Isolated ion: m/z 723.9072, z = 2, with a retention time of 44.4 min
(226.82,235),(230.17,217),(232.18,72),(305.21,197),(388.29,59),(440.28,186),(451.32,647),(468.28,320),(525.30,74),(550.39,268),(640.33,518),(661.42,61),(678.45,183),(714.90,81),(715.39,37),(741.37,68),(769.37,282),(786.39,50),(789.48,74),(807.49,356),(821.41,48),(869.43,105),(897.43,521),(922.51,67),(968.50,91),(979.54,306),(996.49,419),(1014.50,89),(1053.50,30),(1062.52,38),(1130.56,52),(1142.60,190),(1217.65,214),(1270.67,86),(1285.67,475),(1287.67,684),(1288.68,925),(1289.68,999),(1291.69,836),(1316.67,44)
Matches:
1. (+304.21)-YGDEQVK(+304.21): 99%
Modifications: a TMTpro tag on the N-terminus and a TMTpro tag on K7
Monoisotopic mass: 1445.8011 Da
Precursor neutral mass: 1445.800 Da
Order not fixed by the main ion series: none
Fragment assignments: intact tag (305.21), a1 (440.28), y1 (451.32), b1 (468.28), b2 (525.30), y2 (550.39), b3 (640.33), y3-NH3 (661.42), y3 (678.45), precursor-H2O^2 (714.90), precursor-NH3^2 (715.39), a4 (741.37), b4 (769.37), y4-H2O (789.48), y4 (807.49), a5 (869.43), b5 (897.43), y5 (922.51), a6 (968.50), y6 (979.54), b6 (996.49)

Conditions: The enzyme used for digestion was trypsin. The instrument used was Orbitrap Fusion Lumos.